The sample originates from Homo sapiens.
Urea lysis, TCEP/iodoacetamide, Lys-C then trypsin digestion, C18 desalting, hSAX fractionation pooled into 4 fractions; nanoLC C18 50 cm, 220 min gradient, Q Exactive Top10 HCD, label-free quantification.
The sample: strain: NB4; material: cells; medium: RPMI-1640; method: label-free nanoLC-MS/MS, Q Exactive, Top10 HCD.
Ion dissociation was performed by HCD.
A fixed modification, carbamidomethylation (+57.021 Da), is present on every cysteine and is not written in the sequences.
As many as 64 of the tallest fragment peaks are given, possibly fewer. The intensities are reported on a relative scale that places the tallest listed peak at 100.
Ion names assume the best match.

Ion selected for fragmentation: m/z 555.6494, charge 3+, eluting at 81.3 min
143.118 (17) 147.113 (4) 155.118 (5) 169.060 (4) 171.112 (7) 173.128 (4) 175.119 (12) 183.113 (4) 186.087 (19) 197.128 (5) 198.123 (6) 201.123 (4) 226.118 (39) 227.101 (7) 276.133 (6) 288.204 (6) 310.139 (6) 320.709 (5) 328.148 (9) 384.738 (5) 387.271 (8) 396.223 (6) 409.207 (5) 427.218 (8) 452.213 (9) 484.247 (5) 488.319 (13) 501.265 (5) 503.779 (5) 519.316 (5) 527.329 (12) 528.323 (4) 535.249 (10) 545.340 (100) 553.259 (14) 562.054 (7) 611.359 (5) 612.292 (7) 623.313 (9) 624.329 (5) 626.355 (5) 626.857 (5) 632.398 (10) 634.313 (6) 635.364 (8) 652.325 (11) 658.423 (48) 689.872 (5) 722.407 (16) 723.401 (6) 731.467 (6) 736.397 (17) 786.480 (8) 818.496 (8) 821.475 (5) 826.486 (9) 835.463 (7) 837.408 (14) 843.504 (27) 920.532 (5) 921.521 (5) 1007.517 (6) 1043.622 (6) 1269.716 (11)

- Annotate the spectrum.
  143.118 = a2, 171.112 = b2, 173.128 = internal TV-CO, 175.119 = y1, 183.113 = internal TV-H2O, 186.087 = internal GQ, 198.123 = internal PQ-CO, 201.123 = internal TV, 226.118 = internal PQ, 227.101 = internal PE, 288.204 = y2, 310.139 = internal PET-H2O, 320.709 = y6-H2O++, 328.148 = internal PET, 384.738 = y7-H2O++, 387.271 = y3, 396.223 = b4, 427.218 = internal PETV, 452.213 = internal PQPE, 488.319 = y4, 527.329 = y5-H2O, 545.340 = y5, 553.259 = internal PQPET, 626.355 = y12-H2O++, 626.857 = y12-H2O++ M+1, 635.364 = y12++, 652.325 = internal PQPETV, 658.423 = y6, 786.480 = y7, 826.486 = y8-NH3, 843.504 = y8, 1007.517 = b10, 1043.622 = y10, 1269.716 = y12

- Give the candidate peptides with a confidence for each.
  1) GLPQPETVGQLGTVLR (prob. 99%)

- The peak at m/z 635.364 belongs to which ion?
  For m/z 635.364, the assignment is y12++: the last 12 residues (PETVGQLGTVLR), charge 2+.

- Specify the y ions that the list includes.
  y1, y2, y3, y4, y5, y6, y7, y8, y10 and y12.

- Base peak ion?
  m/z 545.340 is due to y5, that is, the last 5 residues (GTVLR), charge 1+.

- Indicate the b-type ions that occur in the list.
  b2, b4 and b10.